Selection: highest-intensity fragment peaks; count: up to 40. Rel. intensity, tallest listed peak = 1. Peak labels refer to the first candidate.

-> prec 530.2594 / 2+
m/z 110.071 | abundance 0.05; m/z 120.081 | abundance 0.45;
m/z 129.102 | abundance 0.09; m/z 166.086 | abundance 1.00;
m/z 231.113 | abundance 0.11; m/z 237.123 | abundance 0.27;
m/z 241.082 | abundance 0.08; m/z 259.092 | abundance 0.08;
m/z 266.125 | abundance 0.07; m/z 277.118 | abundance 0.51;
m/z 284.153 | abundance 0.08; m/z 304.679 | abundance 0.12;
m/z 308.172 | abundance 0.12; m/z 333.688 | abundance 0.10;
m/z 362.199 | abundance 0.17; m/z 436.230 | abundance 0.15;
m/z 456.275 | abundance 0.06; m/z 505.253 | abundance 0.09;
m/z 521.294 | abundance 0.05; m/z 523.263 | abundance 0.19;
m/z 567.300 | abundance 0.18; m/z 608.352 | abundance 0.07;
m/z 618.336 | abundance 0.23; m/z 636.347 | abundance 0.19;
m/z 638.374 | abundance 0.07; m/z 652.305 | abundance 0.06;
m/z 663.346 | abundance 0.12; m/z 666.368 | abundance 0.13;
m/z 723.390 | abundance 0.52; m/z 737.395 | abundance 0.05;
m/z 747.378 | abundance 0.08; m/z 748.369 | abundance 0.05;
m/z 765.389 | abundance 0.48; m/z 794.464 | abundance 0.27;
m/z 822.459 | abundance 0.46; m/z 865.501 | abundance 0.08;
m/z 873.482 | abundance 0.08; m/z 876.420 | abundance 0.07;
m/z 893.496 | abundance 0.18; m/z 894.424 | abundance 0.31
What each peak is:
| m/z | ion |
|---|---|
| 110.071 | imm. H |
| 120.081 | imm. F |
| 166.086 | y1 |
| 241.082 | internal EE-H2O |
| 259.092 | internal EE |
| 266.125 | internal HQ |
| 277.118 | y2-H2O |
| 308.172 | b3 |
| 436.230 | b4 |
| 505.253 | b5-H2O |
| 523.263 | b5 |
| 608.352 | a6 |
| 618.336 | b6-H2O |
| 636.347 | b6 |
| 737.395 | a7 |
| 747.378 | b7-H2O |
| 748.369 | b7-NH3 |
| 765.389 | b7 |
| 876.420 | b8-H2O |
| 894.424 | b8 |
Matches:
1. GLHQSIEEF | 99%
Calculated mass: 1058.5033 Da; Mass error: +0.9 ppm; Cleavages seen: 6 of 8; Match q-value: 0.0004; Organism: Homo sapiens; Observed mass: 1058.504 Da; Residues the ladder does not order: G1-H3

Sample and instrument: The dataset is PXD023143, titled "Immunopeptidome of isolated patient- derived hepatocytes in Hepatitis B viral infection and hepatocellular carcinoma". Sampled organism(s): Homo sapiens. Sample conditions: extract: HLA-I bound peptides (immunoprecipitation). The peptides went into the measurement without being digested by a protease. Note that the data were acquired on Orbitrap Fusion Lumos with HCD fragmentation.